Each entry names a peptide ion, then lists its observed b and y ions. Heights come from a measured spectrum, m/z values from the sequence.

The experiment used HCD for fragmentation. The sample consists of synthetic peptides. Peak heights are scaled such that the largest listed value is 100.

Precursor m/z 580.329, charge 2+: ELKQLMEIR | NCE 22
[985.54]=2.8 b8
[917.52]=15.4 y7
[872.45]=13.6 b7
[789.43]=78.6 y6
[743.41]=6.3 b6
[661.37]=45.5 y5
[612.37]=9.7 b5
[548.29]=35.4 y4
[515.81]=76.2 y8^2+
[499.29]=11.8 b4
[459.27]=100.0 y7^2+
[417.25]=16.9 y3
[371.23]=13.1 b3
[288.20]=51.3 y2
[243.13]=6.8 b2
[175.12]=14.1 y1

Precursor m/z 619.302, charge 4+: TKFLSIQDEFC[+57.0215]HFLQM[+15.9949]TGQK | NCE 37
[1105.55]=14.1 y9
[968.49]=32.5 y8
[949.43]=11.1 y15^2+
[892.89]=13.8 y14^2+
[828.86]=32.0 y13^2+
[821.42]=29.1 y7
[708.33]=14.2 y6
[706.83]=14.9 y11^2+
[690.42]=17.7 b6
[633.29]=14.6 y10^2+
[633.29]=14.6 y15^3+
[580.28]=33.7 y5
[577.33]=69.2 b5
[553.28]=10.9 y9^2+
[490.30]=23.4 b4
[433.24]=33.5 y4
[377.22]=28.9 b3
[332.19]=44.8 y3
[275.17]=20.8 y2
[230.15]=25.9 b2
[147.11]=100.0 y1

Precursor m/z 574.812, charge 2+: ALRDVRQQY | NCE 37
[839.48]=6.0 b7
[808.39]=50.5 y6
[711.43]=16.0 b6
[693.37]=93.7 y5
[594.30]=15.4 y4
[555.32]=26.6 b5
[539.29]=6.1 y8^2+
[484.28]=20.3 b8^2+
[482.75]=8.4 y7^2+
[456.26]=100.0 b4
[420.25]=24.2 b7^2+
[356.22]=39.1 b6^2+
[341.23]=18.3 b3
[310.14]=6.0 y2
[185.13]=22.8 b2
[182.08]=35.5 y1

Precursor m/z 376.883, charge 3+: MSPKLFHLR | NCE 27
[813.51]=34.0 y6
[685.41]=100.0 y5
[572.33]=69.2 y4
[499.30]=67.6 y8^2+
[455.78]=86.8 y7^2+
[425.26]=34.6 y3
[407.26]=53.1 y6^2+
[343.21]=16.1 y5^2+
[288.20]=39.2 y2
[219.08]=18.9 b2
[213.13]=10.8 y3^2+
[175.12]=70.7 y1

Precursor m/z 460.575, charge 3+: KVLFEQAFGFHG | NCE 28
[892.39]=2.7 y8
[816.46]=19.5 b7
[763.35]=7.0 y7
[745.42]=36.5 b6
[635.29]=62.5 y6
[617.37]=46.2 b5
[564.26]=100.0 y5
[520.24]=2.1 y9^2+
[488.32]=40.6 b4
[417.19]=89.6 y4
[408.73]=4.0 b7^2+
[360.17]=15.1 y3
[341.25]=23.3 b3
[318.15]=2.6 y6^2+
[309.19]=12.8 b5^2+
[282.63]=34.1 y5^2+
[228.17]=6.2 b2
[213.10]=54.4 y2

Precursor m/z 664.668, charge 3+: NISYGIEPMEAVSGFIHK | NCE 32
[1344.66]=16.2 y12
[1215.62]=100.0 y11
[1205.55]=2.4 b11
[1134.51]=3.2 b10
[1118.57]=10.0 y10
[987.53]=24.9 y9
[882.93]=4.0 y16^2+
[874.43]=2.9 b8
[858.48]=36.8 y8
[839.42]=4.9 y15^2+
[787.45]=28.9 y7
[777.38]=9.8 b7
[757.89]=5.2 y14^2+
[688.38]=67.2 y6
[672.83]=8.8 y12^2+
[648.34]=5.7 b6
[608.31]=56.6 y11^2+
[601.35]=22.9 y5
[559.79]=4.1 y10^2+
[544.32]=18.1 y4
[535.25]=3.2 b5
[397.26]=11.9 y3
[394.23]=6.0 y7^2+
[344.69]=3.4 y6^2+
[315.17]=37.4 b3
[284.17]=30.8 y2
[228.13]=77.6 b2
[147.11]=30.6 y1

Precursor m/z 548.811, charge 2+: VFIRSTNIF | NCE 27
[997.55]=5.8 y8
[931.54]=44.4 b8
[850.48]=20.0 y7
[818.45]=100.0 b7
[737.39]=4.2 y6
[704.41]=4.9 b6
[603.36]=0.9 b5
[516.33]=2.6 b4
[466.27]=5.6 b8^2+
[409.73]=13.0 b7^2+
[279.17]=7.9 y2
[247.14]=10.8 b2
[166.09]=36.8 y1

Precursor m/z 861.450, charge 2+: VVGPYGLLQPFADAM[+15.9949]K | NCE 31
[1523.76]=11.4 y14
[1206.62]=35.0 y11
[1149.60]=11.2 y10
[1036.51]=44.3 y9
[927.53]=10.6 b9
[923.43]=19.5 y8
[799.47]=9.6 b8
[795.37]=100.0 y7
[762.38]=31.7 y14^2+
[733.87]=22.0 y13^2+
[686.39]=9.8 b7
[551.25]=8.8 y5
[480.21]=14.5 y4
[365.19]=10.6 y3
[294.15]=7.8 y2
[256.17]=16.6 b3
[199.14]=13.4 b2
[147.11]=19.4 y1